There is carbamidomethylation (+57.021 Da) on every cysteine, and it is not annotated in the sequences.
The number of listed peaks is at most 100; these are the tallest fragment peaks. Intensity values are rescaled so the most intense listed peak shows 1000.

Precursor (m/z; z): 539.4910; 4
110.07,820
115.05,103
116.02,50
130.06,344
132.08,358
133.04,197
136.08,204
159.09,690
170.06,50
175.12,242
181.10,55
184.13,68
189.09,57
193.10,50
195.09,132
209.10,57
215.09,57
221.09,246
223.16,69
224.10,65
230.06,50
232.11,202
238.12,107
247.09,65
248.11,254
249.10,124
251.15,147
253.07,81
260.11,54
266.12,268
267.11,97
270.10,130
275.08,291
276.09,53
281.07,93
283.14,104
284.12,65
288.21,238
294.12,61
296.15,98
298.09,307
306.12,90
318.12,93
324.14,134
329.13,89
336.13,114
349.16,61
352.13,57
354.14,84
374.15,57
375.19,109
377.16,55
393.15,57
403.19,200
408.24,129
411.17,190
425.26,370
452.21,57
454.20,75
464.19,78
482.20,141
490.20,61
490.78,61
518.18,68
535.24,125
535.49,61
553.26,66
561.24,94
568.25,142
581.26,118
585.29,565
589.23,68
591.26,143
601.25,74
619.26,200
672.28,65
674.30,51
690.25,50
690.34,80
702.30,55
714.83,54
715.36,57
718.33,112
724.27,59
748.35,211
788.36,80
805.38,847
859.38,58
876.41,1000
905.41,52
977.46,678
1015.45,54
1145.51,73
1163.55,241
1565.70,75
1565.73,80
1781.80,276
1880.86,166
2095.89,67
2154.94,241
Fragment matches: y1 at 175.12 | y2 at 288.21 | y3 at 425.26 | y4 at 585.29 | y5 at 748.35 | y6 at 805.38 | y6^2+ at 403.19 | y7 at 876.41 | y8 at 977.46 | y9 at 1163.55 | y12^2+ at 714.83 | y13 at 1565.73 | y15 at 1781.80 | y16 at 1880.86 | b2 at 275.08 | b3 at 374.15 | y3-NH3 at 408.24 | y6-NH3 at 788.36 | y7-NH3 at 859.38 | y9-H2O at 1145.51 | a2 at 247.09 | precursor-NH3^4+ at 535.24 | precursor at 2154.94 | internal HG at 195.09 | internal GY at 221.09 | internal CV-CO at 232.11 | internal EH-H2O at 249.10 | internal CV at 260.11 | internal HGA at 266.12 | internal EH at 267.11 | internal CH at 298.09 | internal HW at 324.14 | internal SEH at 354.14 | internal GAHW at 452.21 | internal GYCH at 518.18 | immonium H at 110.07 | immonium C(cam) at 133.04 | immonium Y at 136.08 | immonium W at 159.09 | precursor-NH3^4+ 13C at 535.49
Likeliest peptide: NCVSEHGAHWTAGYCHLR, 0.99
Formula: C91H131N31O27S2 | Theoretical neutral mass: 2153.9272 Da | Precursor mass error: +3.6 ppm | Bonds covered: 13 of 17 | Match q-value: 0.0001 | Precursor neutral mass: 2153.935 Da | Residues the ladder does not order: N1-C2, S4-E5, G7-H9

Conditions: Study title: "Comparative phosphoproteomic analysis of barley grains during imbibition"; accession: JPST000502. The sample: organism: Hordeum vulgare; strain: Golden Promise; material: embryo; extract: phosphopeptide enrichment (HAMMOC, titania). Proteolysis: trypsin. Mass spectrometer: TripleTOF 5600.